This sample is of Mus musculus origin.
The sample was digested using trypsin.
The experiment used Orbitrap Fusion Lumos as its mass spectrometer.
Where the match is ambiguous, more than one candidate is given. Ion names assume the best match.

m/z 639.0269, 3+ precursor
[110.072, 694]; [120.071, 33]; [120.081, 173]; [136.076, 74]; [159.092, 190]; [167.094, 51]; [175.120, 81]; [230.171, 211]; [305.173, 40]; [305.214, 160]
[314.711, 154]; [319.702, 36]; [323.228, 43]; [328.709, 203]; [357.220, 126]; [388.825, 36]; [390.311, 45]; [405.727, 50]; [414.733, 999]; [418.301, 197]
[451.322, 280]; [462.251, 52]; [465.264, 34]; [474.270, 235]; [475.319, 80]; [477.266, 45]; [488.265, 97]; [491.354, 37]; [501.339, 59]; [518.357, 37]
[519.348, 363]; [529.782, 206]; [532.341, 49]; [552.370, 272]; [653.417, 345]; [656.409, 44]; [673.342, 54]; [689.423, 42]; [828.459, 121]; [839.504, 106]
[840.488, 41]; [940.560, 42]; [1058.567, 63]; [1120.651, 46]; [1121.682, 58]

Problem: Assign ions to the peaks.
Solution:
| m/z | ion |
|---|---|
| 110.072 | immonium H |
| 120.081 | immonium F |
| 159.092 | immonium W |
| 305.214 | intact tag |
| 319.702 | b3-H2O²⁺ |
| 328.709 | b3²⁺ |
| 357.220 | b4²⁺ |
| 390.311 | a1 |
| 405.727 | b5-H2O²⁺ |
| 414.733 | b5²⁺ |
| 418.301 | b1 |
| 451.322 | y1 |
| 488.265 | b6²⁺ |
| 491.354 | a2 |
| 501.339 | b2-H2O |
| 519.348 | b2 |
| 529.782 | b7-H2O²⁺ |
| 552.370 | y2 |
| 653.417 | y3 |
| 656.409 | b3 |
| 673.342 | b9-H2O²⁺ |
| 828.459 | b5 |
| 839.504 | y4 |
| 1058.567 | b7-H2O |

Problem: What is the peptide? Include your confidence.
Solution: [+304.2071]-LTHGDFTWTTK[+304.2071] - 99%